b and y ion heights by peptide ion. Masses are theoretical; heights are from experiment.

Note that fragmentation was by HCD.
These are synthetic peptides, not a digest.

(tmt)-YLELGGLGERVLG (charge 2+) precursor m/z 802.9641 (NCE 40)
1212.695,27 [y12]  1161.635,14 [b9]  1099.611,19 [y11]  1032.593,12 [b8]  975.571,15 [b7]  970.568,42 [y10]
862.487,63 [b6]  857.484,35 [y9]  805.466,24 [b5]  800.462,9 [y8]  748.444,27 [b4]  743.441,7 [y7]
708.906,8 [b11++]  659.372,20 [b10++]  635.360,86 [b3]  630.357,9 [y6]  506.318,43 [b2]  444.293,43 [y4]
393.234,100 [b1]  189.123,10 [y2]

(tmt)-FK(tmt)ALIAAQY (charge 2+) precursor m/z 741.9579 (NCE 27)
1173.776,20 [b7]  1106.677,2 [y8]  1102.739,13 [b6]  1031.702,12 [b5]  918.618,8 [b4]  805.534,2 [b3]
734.497,2 [b2]  651.421,100 [b8++]  587.392,52 [b7++]  565.298,1 [y5]  551.873,37 [b6++]  516.354,31 [b5++]
459.812,11 [b4++]  452.214,2 [y4]  381.177,2 [y3]  377.239,1 [b1]  310.140,8 [y2]

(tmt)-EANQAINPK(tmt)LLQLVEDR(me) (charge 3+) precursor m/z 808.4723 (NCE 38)
1453.894,5 [y10]  999.583,9 [y8]  996.106,5 [b14++]  970.516,30 [b7]  946.572,7 [b13++]  890.030,10 [b12++]
886.499,13 [y7]  876.533,7 [y13++]  856.473,21 [b6]  826.001,9 [b11++]  784.472,17 [y11++]  773.415,12 [y6]
769.459,12 [b10++]  743.389,44 [b5]  727.451,32 [y10++]  712.917,24 [b9++]  672.351,29 [b4]  645.357,11 [y5]
544.293,22 [b3]  532.273,8 [y4]  433.204,4 [y3]  430.250,20 [b2]  359.213,25 [b1]  304.162,44 [y2]
189.135,100 [y1]

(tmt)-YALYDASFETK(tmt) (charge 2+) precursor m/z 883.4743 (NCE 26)
1390.673,11 [b10]  1373.715,36 [y10]  1302.678,31 [y9]  1289.625,28 [b9]  1189.594,50 [y8]  1160.583,6 [b8]
1026.531,38 [y7]  1013.514,15 [b7]  926.482,24 [b6]  911.504,93 [y6]  855.445,100 [b5]  840.466,29 [y5]
753.434,18 [y4]  740.418,30 [b4]  606.366,17 [y3]  577.355,57 [b3]  477.323,42 [y2]  464.271,50 [b2]
393.234,46 [b1]  376.276,28 [y1]